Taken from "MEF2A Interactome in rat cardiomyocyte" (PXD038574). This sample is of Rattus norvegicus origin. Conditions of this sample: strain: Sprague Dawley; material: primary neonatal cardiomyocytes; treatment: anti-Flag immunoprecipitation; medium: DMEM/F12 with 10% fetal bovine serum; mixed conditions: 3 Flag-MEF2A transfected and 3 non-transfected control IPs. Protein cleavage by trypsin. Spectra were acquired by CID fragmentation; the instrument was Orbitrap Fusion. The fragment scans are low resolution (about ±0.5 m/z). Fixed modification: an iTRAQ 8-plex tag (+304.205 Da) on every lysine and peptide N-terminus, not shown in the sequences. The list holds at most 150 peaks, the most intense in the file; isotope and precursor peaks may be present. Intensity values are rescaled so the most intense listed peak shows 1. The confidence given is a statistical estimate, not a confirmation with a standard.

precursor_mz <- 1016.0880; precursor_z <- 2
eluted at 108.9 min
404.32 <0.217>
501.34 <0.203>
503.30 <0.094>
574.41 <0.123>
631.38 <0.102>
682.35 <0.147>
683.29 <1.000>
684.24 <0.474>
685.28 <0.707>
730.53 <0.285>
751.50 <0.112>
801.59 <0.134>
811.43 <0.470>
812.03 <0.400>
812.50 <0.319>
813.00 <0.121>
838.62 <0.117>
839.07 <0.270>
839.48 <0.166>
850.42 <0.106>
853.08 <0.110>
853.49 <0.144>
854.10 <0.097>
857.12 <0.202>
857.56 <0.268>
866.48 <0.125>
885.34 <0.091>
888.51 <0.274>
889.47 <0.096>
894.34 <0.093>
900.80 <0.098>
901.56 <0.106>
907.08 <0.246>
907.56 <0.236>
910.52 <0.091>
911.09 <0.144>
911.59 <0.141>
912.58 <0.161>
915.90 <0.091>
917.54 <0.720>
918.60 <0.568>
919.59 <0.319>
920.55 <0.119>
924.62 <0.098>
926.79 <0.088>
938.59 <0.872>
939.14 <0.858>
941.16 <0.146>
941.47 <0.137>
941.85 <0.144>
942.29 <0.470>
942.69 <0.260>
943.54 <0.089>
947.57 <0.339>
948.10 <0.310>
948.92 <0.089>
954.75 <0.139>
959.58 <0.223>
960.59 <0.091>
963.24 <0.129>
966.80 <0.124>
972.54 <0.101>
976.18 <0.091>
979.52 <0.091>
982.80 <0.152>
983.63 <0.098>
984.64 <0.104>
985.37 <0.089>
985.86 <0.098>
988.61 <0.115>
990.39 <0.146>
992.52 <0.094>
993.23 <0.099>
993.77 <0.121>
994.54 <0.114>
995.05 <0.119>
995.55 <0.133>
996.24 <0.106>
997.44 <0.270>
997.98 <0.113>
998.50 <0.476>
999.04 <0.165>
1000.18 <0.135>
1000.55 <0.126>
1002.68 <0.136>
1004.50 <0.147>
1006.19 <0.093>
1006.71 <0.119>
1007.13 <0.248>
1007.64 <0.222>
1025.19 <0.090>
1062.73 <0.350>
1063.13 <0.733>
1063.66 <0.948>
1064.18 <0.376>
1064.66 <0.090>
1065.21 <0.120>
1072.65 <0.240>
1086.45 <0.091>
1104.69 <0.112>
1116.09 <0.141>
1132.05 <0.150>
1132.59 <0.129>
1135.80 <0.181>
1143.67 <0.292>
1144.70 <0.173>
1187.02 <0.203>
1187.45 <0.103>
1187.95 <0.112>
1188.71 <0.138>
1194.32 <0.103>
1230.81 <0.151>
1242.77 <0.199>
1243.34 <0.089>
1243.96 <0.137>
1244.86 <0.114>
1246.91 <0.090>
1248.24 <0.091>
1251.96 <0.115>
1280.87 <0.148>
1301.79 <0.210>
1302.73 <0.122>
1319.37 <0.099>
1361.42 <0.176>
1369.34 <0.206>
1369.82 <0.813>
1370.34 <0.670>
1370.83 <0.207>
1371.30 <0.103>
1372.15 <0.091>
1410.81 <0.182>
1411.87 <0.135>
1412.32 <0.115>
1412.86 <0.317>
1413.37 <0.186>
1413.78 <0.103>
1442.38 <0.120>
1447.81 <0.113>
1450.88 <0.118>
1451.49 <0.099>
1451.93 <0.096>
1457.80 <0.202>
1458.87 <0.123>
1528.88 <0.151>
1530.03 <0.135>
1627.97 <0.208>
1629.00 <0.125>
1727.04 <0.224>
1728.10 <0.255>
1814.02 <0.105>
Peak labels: [(751.50, "y3"), (1230.81, "y8"), (1301.79, "y9"), (1457.80, "y11"), (1528.88, "y12"), (1627.97, "y13"), (404.32, "b1"), (503.30, "b2"), (574.41, "b3"), (631.38, "b4"), (730.53, "b5"), (801.59, "b6"), (1280.87, "b11"), (938.59, "b13^2+"), (888.51, "y4 or b7"), (959.58, "y5 or b8"), (1072.65, "y6 or b9"), (1143.67, "y7 or b10"), (1007.13, "precursor-H2O^2+"), (1302.73, "y9 M+1"), (1458.87, "y11 M+1"), (1530.03, "y12 M+1"), (1629.00, "y13 M+1")]
Leading candidate: VVAGVASALAHKYH [probable]
Mods: only the fixed ones | Elemental formula: C79[13C]14H151N25[15N]2O23 | Precursor error: -13.4 ppm | Matched intensity: 16% | Stretches of unproven order: S7-H11, K12-Y13